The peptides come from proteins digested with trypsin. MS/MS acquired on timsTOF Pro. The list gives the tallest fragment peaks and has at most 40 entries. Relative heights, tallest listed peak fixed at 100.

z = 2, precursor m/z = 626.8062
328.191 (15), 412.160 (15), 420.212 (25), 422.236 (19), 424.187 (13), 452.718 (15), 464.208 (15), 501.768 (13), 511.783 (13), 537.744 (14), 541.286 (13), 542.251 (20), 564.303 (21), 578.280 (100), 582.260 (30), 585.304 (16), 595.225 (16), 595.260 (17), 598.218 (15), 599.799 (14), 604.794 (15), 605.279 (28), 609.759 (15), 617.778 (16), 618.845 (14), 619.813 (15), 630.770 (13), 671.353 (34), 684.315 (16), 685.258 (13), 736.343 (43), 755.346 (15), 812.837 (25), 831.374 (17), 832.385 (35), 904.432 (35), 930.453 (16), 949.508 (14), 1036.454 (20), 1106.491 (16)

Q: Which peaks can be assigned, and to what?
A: 671.353 = y7; 831.374 = y8 +C[Carbamidomethyl]; 930.453 = y9 +V; 578.280 = y11++ +PQ; 422.236 = b4; 582.260 = b5 +C[Carbamidomethyl]; 736.343 = b7 +PG; 904.432 = b9 +PA; 1106.491 = b11 +MA; 412.160 = C[Carbamidomethyl]PGP internal

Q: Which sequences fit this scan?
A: PPQVC[Carbamidomethyl]PGPAMAK
Confidence in the match: 0.99

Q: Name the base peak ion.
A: The signal at m/z 578.280 is annotated y11++: the last 11 residues (PQVCPGPAMAK), charge 2+.

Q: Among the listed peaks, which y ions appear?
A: y7, y8, y9 and y11.

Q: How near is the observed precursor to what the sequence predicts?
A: The mass error is -10.0 ppm, as the calculated m/z is 626.8125.